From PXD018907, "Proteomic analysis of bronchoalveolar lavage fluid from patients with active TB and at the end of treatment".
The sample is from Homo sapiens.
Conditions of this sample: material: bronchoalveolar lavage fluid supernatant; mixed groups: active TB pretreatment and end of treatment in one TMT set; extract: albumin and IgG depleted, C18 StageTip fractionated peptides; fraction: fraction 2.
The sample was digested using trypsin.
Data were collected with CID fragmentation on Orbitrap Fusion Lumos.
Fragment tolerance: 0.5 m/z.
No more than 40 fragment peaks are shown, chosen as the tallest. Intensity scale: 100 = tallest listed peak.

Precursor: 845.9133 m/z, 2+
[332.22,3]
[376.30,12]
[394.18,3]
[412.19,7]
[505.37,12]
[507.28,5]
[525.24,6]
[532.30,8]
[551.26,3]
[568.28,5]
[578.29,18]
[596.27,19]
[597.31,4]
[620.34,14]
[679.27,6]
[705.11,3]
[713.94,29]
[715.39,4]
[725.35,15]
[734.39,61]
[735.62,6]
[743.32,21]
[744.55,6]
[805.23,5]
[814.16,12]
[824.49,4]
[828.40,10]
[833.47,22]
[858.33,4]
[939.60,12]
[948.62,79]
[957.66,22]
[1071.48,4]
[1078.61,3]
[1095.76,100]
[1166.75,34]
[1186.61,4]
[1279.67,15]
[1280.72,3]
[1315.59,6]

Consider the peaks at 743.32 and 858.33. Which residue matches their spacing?
The gap is 115.01, which matches aspartate (D), residue mass 115.03.

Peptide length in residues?
Residue count: 12.

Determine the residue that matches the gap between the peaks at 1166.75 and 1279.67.
The difference is 112.92, which corresponds to leucine or isoleucine (L/I), residue mass 113.08.

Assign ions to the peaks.
376.30 -> y1+, 394.18 -> b3-H2O+, 412.19 -> b3+, 505.37 -> y2+, 507.28 -> b4-H2O+, 525.24 -> b4+, 568.28 -> a5+, 578.29 -> b5-H2O+, 596.27 -> b5+, 597.31 -> b5+ M+1, 620.34 -> y3+, 713.94 -> y10++, 715.39 -> a6+, 725.35 -> b6-H2O+, 734.39 -> y4+, 743.32 -> b6+, 833.47 -> y5+, 858.33 -> b7+, 939.60 -> b8-H2O+, 948.62 -> y6+, 1071.48 -> b9+, 1078.61 -> y7-NH3+, 1095.76 -> y7+, 1166.75 -> y8+, 1186.61 -> b10+, 1279.67 -> y9+, 1280.72 -> y9+ M+1, 1315.59 -> b11+

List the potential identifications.
TYM(+15.99)LAFDVNDEK(+229.16) 0.99

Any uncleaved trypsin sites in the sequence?
No site was missed.